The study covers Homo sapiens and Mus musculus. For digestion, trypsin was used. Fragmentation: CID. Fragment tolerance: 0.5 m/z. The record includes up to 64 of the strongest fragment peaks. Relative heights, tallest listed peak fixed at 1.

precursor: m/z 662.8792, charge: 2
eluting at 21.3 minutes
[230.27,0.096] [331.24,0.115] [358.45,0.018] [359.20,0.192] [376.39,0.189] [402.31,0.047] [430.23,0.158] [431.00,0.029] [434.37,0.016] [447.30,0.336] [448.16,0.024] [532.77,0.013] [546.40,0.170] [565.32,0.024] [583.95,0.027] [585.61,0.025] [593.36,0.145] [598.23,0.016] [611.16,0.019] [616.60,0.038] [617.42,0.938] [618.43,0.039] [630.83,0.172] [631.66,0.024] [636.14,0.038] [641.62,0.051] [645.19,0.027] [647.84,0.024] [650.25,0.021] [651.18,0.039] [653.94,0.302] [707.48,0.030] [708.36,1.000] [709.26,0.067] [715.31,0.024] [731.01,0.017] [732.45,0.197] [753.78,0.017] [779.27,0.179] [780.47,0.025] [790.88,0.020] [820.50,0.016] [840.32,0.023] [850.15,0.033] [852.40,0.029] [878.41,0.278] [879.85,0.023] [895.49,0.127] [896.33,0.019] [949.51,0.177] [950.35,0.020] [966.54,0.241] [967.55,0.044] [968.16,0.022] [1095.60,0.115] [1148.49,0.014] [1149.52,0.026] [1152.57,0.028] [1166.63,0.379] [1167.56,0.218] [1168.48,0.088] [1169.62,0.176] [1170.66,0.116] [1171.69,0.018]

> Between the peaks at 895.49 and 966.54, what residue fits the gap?
Delta = 71.05; match: alanine (A) (residue mass 71.04).

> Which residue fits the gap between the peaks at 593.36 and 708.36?
It works out to 115.00, which fits aspartate (D) (residue mass 115.03).

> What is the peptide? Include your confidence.
(tmt)-EAYDAVAK(tmt) (secure, 99%)

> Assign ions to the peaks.
b4 708.36
y4 617.42
y2 447.30
prec-H2O^2+ 653.94
b6 878.41
y7 966.54
y5 732.45
b1 359.20
y1 376.39
b5 779.27
b7 949.51
y3 546.40
b2 430.23
b3 593.36
y6 895.49
a1 331.24
b4 M+1 709.26
a2 402.31
y7 M+1 967.55
y4 M+1 618.43
y2 M+1 448.16
a3 565.32
b7 M+1 950.35
y6 M+1 896.33

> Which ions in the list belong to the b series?
b1, b2, b3, b4, b5, b6 and b7.